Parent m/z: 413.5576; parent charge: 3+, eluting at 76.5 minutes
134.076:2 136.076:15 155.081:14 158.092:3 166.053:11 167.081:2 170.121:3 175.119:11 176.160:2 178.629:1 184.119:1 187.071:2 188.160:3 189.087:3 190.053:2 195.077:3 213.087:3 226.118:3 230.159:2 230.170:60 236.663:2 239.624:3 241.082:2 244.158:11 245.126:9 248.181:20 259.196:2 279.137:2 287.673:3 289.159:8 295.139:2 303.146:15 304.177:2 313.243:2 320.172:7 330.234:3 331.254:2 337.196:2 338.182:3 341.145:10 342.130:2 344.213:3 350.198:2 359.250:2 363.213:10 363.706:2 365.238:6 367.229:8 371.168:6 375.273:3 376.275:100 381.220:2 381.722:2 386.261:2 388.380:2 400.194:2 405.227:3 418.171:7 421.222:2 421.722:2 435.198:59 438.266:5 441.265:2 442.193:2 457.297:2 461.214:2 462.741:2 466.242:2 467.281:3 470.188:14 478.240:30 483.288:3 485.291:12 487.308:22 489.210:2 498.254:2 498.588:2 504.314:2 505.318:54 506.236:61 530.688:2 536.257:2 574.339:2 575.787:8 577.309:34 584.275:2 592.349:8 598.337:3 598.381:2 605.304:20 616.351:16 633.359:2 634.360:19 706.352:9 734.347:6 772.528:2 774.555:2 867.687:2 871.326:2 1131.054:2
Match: YRDAVEEK[TMT6plex]
Reliability: near certain
Alternative assignments: none found
Elemental formula: C51[13C]4H88N13[15N]O18
Theoretical neutral mass: 1237.6506 Da
Share of listed intensity explained: 65%
Backbone bonds with an ion: 6 of 7
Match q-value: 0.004
Measured neutral mass: 1237.651 Da
Fragment matches:
- 376.275: y1 +K[TMT6plex]
- 505.318: y2 +E
- 634.360: y3 +E
- 320.172: b2 +YR
- 435.198: b3 +D
- 506.236: b4 +A
- 605.304: b5 +V
- 734.347: b6 +E
- 359.250: y1-NH3
- 487.308: y2-H2O
- 244.158: y2-H2O 2+
- 616.351: y3-H2O
- 303.146: b2-NH3
- 418.171: b3-NH3
- 489.210: b4-NH3
- 478.240: a4
- 577.309: a5
- 706.352: a6
- 187.071: int. DA
- 136.076: imm. Y
- 230.170: tag ion

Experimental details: This one is from Homo sapiens. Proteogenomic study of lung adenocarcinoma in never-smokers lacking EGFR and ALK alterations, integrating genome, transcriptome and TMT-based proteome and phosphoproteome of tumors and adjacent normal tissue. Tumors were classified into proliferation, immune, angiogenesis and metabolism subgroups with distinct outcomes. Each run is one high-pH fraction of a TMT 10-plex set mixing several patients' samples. Sample details: material: lung tissue; clinical group: never-smoker lung adenocarcinoma without EGFR or ALK alteration; extract: tryptic peptides, high-pH reversed-phase fraction, global proteome; fraction: 22. Protein digestion was performed with trypsin. MS2 spectra: HCD, acquired on Q Exactive.